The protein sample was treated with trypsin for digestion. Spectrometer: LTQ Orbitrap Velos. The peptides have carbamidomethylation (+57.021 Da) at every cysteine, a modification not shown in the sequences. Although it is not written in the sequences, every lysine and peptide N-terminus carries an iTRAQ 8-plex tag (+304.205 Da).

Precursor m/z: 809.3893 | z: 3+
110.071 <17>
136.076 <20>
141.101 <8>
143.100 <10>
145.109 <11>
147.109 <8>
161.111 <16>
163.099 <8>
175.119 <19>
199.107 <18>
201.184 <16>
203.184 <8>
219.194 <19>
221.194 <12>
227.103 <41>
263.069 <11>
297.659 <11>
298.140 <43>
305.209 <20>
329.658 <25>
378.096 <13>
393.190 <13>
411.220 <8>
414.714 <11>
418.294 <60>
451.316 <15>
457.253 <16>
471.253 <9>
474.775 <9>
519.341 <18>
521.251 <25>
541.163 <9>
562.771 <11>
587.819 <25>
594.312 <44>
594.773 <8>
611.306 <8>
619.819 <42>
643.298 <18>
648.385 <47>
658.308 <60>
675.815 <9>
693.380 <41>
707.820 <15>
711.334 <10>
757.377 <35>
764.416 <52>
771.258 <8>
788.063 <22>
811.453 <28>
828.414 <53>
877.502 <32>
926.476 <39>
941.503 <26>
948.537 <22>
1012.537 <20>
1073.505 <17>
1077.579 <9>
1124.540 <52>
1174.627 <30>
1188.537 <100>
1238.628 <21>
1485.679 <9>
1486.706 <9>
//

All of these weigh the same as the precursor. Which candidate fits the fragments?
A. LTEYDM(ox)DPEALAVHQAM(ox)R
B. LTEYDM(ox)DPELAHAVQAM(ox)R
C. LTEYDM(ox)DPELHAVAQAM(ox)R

Final answer: A, LTEYDM(ox)DPEALAVHQAM(ox)R. Tally of matched b and y ions: 21 for A, 15 for B and 13 for C.

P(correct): 99%
Peak assignments: 175.119: y1, 393.190: y3, 521.251: y4, 658.308: y5, 329.658: y5++, 757.377: y6, 828.414: y7, 414.714: y7++, 941.503: y8, 471.253: y8++, 1012.537: y9, 1238.628: y11, 619.819: y11++, 418.294: b1, 519.341: b2, 648.385: b3, 811.453: b4, 926.476: b5, 1073.505: b6, 1188.537: b7, 1485.679: b10, 457.253: y4-CH4SO, 594.312: y5-CH4SO, 297.659: y5-CH4SO++, 693.380: y6-CH4SO, 764.416: y7-CH4SO, 877.502: y8-CH4SO, 948.537: y9-CH4SO, 1077.579: y10-CH4SO, 1124.540: y10-NH3, 1174.627: y11-CH4SO, 587.819: y11-CH4SO++, 611.306: y11-NH3++, 788.063: parent-CH4SO+++, 199.107: internal-PE-CO, 227.103: internal-PE, 263.069: internal-DM(ox), 298.140: internal-PEA, 378.096: internal-DM(ox)D, 541.163: internal-YDM(ox)D, 110.071: immonium H, 136.076: immonium Y